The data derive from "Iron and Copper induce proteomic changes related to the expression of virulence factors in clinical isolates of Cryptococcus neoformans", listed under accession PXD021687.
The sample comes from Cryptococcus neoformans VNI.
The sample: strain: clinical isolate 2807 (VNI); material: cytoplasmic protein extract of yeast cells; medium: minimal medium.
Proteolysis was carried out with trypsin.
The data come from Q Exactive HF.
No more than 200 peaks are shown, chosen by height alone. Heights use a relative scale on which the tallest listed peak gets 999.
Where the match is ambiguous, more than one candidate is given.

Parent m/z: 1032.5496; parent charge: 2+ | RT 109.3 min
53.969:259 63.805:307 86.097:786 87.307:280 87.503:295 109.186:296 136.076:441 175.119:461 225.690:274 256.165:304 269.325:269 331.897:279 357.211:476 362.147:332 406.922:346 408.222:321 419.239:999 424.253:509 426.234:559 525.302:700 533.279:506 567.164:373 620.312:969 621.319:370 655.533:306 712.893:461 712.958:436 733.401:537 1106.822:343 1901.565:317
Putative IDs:
  AALTSVNVVQGAGYISNPFR, probability 90%
Molecular formula: C92H146N26O28 | Mass error: +2.3 ppm | Matched intensity: 54% | Bond coverage: 7 of 19 | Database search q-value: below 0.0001 | Source protein: Fatty acid synthase subunit beta, fungi type (CNAG_02099, J9VVH4) | Residues whose order the peaks leave open: A1-L3, S5-Y14, P18-F19
Ion assignments:
mz,ion
86.097,Imm-L/I
136.076,Imm-Y
175.119,y1
256.165,b3
357.211,b4
419.239,y3
426.234,b5-H2O
525.302,b6-H2O
533.279,y4
620.312,y5
621.319,y5 M+1
733.401,y6